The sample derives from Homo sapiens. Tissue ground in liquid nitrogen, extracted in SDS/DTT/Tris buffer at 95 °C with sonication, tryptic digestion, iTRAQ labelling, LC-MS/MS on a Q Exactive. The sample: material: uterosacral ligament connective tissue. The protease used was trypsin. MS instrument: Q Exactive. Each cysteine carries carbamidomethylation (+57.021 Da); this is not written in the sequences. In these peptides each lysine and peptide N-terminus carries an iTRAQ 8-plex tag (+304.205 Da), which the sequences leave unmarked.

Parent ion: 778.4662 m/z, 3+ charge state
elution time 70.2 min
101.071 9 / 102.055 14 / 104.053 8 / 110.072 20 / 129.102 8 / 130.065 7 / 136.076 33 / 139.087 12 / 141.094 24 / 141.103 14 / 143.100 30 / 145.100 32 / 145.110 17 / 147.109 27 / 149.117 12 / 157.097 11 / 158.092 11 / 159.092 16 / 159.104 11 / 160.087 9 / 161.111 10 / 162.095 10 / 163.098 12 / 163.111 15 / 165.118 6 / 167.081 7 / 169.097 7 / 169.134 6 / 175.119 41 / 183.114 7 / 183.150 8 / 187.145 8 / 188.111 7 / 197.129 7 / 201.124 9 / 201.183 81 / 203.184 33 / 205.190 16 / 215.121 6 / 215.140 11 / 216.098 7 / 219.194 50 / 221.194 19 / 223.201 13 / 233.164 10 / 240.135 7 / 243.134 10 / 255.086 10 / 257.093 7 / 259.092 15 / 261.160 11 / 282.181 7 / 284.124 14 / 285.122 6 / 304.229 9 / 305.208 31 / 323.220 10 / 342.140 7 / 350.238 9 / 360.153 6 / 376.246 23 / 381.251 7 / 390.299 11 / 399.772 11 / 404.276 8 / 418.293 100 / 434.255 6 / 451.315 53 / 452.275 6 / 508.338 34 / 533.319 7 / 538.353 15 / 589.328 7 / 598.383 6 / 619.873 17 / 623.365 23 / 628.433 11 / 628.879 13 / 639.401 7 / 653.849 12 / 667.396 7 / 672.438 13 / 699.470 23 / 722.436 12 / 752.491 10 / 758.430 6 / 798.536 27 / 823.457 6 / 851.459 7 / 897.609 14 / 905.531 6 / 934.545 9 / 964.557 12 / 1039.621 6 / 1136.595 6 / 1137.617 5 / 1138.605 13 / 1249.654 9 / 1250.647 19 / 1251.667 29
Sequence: LPLAVVGSNTIIEVN[Deamidated]GK
Certainty: 0.99
Formula: C91[13C]14H181N25[15N]2O31
Mass error: -2.5 ppm
Explained intensity: 24%
Cleavages seen: 10 of 16
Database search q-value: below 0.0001
Protein: Septin-7 (SEPTIN7, Q16181)
Protein positions: 244-260
Annotation: 102.055 [imm E], 282.181 [internal-PLA], 360.153 [internal-GSNT], 381.251 [internal-PLAV], 390.299 [a1], 418.293 [b1], 451.315 [y1], 508.338 [y2], 623.365 [y3], 628.433 [b3], 699.470 [b4], 722.436 [y4], 798.536 [b5], 897.609 [b6], 964.557 [y6]